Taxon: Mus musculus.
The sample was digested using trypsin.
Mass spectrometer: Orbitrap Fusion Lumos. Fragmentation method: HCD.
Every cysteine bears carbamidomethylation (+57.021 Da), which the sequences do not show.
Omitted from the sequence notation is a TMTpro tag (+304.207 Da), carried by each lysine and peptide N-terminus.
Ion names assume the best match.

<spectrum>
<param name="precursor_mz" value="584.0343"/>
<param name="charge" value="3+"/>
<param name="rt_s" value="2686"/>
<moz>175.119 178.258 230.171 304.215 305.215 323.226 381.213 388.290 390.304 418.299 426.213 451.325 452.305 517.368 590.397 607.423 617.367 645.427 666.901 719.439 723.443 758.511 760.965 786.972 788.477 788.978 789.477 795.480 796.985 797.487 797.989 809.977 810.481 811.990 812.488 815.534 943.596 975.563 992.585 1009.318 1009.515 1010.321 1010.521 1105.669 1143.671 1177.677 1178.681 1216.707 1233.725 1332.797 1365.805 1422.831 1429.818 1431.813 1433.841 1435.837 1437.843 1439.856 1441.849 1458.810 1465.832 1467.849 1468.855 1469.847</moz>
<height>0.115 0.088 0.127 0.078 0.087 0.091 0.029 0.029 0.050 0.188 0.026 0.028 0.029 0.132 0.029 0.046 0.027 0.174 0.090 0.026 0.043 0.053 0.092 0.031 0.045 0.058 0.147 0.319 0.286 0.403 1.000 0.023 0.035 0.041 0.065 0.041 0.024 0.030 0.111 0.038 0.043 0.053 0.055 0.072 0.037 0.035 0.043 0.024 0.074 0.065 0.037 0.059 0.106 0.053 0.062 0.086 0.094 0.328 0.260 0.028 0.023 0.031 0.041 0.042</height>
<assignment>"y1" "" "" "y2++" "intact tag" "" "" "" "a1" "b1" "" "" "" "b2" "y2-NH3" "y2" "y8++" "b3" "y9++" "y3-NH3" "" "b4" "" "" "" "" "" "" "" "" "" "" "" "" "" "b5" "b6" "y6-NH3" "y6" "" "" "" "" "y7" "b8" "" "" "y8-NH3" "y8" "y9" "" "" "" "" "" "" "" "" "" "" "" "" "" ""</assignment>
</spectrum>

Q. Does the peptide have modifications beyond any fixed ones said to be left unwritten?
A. None.

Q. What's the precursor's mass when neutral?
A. The value is 1749.081 Da, the product of (m/z − 1.00728) and 3.

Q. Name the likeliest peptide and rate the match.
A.
1. LVQLGQAEKR	99%

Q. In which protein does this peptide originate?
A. Ubiquinone biosynthesis protein COQ9, mitochondrial (Coq9, Q8K1Z0), residues 162 to 171.

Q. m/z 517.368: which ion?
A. For m/z 517.368, the assignment is b2: the first 2 residues (LV), charge 1+.

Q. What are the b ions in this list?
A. b1, b2, b3, b4, b5, b6 and b8.

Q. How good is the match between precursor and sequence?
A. Computed m/z 584.0325, giving +3.0 ppm error.